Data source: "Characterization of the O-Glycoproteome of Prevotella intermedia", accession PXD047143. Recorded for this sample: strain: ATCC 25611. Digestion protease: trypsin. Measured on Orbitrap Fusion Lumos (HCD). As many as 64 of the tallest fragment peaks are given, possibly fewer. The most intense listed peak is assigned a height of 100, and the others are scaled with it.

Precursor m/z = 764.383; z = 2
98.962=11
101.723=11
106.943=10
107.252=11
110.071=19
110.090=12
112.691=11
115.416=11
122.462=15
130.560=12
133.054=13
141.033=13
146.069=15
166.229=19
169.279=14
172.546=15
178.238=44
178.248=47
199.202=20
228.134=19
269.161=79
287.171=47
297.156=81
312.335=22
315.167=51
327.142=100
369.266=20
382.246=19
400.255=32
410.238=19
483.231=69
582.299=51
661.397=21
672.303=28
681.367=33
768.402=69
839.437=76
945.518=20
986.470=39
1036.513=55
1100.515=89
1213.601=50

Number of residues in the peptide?
16 residues in total.

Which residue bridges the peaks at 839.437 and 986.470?
Subtraction gives 147.033, which matches the residue mass of methionine (M) with oxidation (147.035).

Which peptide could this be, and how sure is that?
GGSIINM[+15.9949]ASVVGVHGN (99%)

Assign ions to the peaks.
m/z 110.071: Imm-H
m/z 228.134: internal IN
m/z 287.171: a4
m/z 297.156: b4-H2O
m/z 315.167: b4
m/z 327.142: y3
m/z 410.238: b5-H2O
m/z 483.231: y5
m/z 582.299: y6
m/z 672.303: b7-NH3
m/z 681.367: y7
m/z 768.402: y8
m/z 839.437: y9
m/z 986.470: y10
m/z 1036.513: y11-CH4SO
m/z 1100.515: y11
m/z 1213.601: y12

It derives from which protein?
3-oxoacyl-[acyl-carrier-protein] reductase (fabG, A0A0H5BA35), residues 135 to 150.